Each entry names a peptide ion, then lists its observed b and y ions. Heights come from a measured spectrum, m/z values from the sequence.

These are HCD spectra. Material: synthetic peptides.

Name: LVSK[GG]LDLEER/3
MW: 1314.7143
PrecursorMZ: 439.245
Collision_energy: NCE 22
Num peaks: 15
175.119 20 y_1
213.160 220 b_2
273.648 40 y_4^2+
304.162 80 y_2
328.211 10 b_5^2+
385.724 30 b_6^2+
433.204 110 y_3
508.772 60 y_7^2+
542.330 20 b_4
546.288 130 y_4
552.288 999 y_8^2+
601.822 180 y_9^2+
661.315 190 y_5
770.441 30 b_6
774.399 180 y_6

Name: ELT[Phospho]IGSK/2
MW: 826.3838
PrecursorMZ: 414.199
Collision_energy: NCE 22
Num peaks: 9
147.113 60 y_1
234.145 70 y_2
243.134 30 b_2
291.166 999 y_3
349.678 20 y_6^2+
404.250 140 y_4
424.148 10 b_3
585.264 120 y_5
698.348 10 y_6

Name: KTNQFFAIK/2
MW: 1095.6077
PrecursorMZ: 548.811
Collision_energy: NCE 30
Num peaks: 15
147.113 999 y_1
230.150 30 b_2
260.197 370 y_2
331.234 360 y_3
344.193 190 b_3
383.698 20 b_6^2+
419.216 30 b_7^2+
472.251 150 b_4
478.302 310 y_4
619.320 140 b_5
625.371 440 y_5
753.429 819 y_6
766.388 150 b_6
837.425 450 b_7
950.509 230 b_8

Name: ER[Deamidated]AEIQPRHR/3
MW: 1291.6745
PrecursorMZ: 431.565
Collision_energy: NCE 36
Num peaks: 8
175.119 599 y_1
283.169 180 y_4^2+
312.178 90 y_2
347.199 150 y_5^2+
403.741 829 y_6^2+
468.262 539 y_7^2+
503.781 999 y_8^2+
565.332 140 y_4

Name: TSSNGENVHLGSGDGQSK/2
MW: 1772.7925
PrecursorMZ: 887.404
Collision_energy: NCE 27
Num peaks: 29
147.113 80 y_1
189.087 50 b_2
234.145 250 y_2
419.225 519 y_4
447.183 40 b_5
576.226 30 b_6
591.273 160 y_6
592.271 30 b_12^2+
599.794 40 y_12^2+
678.305 110 y_7
690.269 40 b_7
692.826 200 y_14^2+
735.327 919 y_8
749.848 270 y_15^2+
770.835 30 b_16^2+
789.337 230 b_8
793.364 539 y_16^2+
836.880 190 y_17^2+
848.411 529 y_9
926.396 440 b_9
985.470 999 y_10
1039.480 470 b_10
1084.538 180 y_11
1096.502 50 b_11
1183.534 100 b_12
1198.581 290 y_12
1355.582 300 b_14
1384.645 110 y_14
1540.662 110 b_16

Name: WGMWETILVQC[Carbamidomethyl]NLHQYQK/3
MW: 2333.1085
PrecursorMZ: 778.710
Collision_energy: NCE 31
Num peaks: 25
147.113 220 y_1
244.108 999 b_2
275.171 110 y_2
375.149 320 b_3
438.235 160 y_3
545.759 100 y_8^2+
561.228 30 b_4
566.293 260 y_4
609.788 170 y_9^2+
659.322 230 y_10^2+
690.270 40 b_5
703.352 370 y_5
715.864 390 y_11^2+
772.406 110 y_12^2+
816.436 120 y_6
822.930 290 y_13^2+
887.451 210 y_14^2+
930.479 190 y_7
980.491 190 y_15^2+
1046.011 40 y_16^2+
1074.522 100 y_17^2+
1090.510 420 y_8
1218.568 420 y_9
1317.637 310 y_10
1430.721 270 y_11